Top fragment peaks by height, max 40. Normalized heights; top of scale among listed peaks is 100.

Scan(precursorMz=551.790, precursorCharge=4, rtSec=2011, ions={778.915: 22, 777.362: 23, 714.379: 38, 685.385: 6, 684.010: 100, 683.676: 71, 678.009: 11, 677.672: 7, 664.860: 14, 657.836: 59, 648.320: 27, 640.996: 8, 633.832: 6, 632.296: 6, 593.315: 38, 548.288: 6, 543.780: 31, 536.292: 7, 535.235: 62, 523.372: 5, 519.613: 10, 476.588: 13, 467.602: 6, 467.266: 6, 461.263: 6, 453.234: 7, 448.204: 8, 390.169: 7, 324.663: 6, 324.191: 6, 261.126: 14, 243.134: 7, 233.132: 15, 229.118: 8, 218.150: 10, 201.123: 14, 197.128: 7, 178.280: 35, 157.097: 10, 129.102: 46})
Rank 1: M(+15.99)IEIEKPKIETVEISDDAK
Match confidence: 99%
Elemental formula: C95H162N22O35S
Explained intensity: 37%
Backbone bonds with an ion: 9 of 18
Source protein: DNA-directed RNA polymerase subunit alpha (rpoA, P20429)
Protein positions: 1-19
Neutral mass: 2203.131 Da
Residues whose order the peaks leave open: M1-I2, I4-E5, K6-T11, A18-K19
Fragment ions:
  218.15 y2
  448.20 y4
  535.24 y5
  648.32 y6
  324.66 y6++
  777.36 y7
  261.13 b2
  390.17 b3
  632.30 b5
  664.86 b11++
  778.92 b13++
  519.61 b13+++
  129.10 y1-H2O
  201.12 y2-NH3
  197.13 b2-CH4SO
  233.13 a2

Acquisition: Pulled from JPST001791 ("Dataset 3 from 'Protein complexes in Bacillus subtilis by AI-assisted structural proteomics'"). The sample was sourced from Bacillus subtilis subsp. subtilis str. 168. Recorded for this sample: strain: 168; material: cells, soluble proteome; treatment: in-cell crosslinking with DSSO; extract: crosslinked peptides enriched by cation exchange and size exclusion chromatography. Proteolysis: trypsin. Instrument used: Orbitrap Fusion Lumos.